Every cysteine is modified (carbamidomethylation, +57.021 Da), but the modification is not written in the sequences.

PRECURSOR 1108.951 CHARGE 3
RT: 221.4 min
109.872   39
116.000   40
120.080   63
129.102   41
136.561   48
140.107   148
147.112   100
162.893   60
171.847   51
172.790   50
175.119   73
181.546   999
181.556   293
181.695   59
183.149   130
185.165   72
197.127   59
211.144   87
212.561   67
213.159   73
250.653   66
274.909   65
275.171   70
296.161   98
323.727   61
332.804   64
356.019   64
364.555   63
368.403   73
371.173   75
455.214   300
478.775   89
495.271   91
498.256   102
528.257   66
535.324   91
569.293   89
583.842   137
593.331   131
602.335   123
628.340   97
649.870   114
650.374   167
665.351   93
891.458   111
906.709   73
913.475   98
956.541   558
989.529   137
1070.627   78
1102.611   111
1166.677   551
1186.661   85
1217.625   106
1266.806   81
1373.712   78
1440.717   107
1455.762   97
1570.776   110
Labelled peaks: 129.102 (y(1)-H2O+); 147.112 (y(1)+); 185.165 (a(2)+); 213.159 (b(2)+); 275.171 (y(2)+); 371.173 (CPL internal); 455.214 (PLED internal); 478.775 (y(8)++); 498.256 (PTK[+56.0262]D internal); 535.324 (y(9)++); 569.293 (PTK[+56.0262]DA internal); 583.842 (y(10)++); 665.351 (PLEDPL internal); 956.541 (y(8)+); 1102.611 (b(11)+); 1166.677 (y(10)+); 1455.762 (y(12)+); 1570.776 (y(13)+)
Likeliest peptide: VIPLEDPLGPAVITLLLDECPLPTK[+56.0262]DALQK
Posterior probability: 0.35
Measured neutral mass: 3323.831 Da

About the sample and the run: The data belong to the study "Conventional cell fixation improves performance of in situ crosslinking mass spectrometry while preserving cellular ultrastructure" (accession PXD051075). The study's record names Escherichia coli and Homo sapiens. Recorded for this sample: strain: A549; material: cells; treatment: 4% formaldehyde fixation; dose: 1 mM labeling reagent; time: 30 min labeling; medium: Ham's F-12K with 10% FBS. Peptides were produced with trypsin as the protease. Data were collected with HCD fragmentation on Orbitrap Eclipse.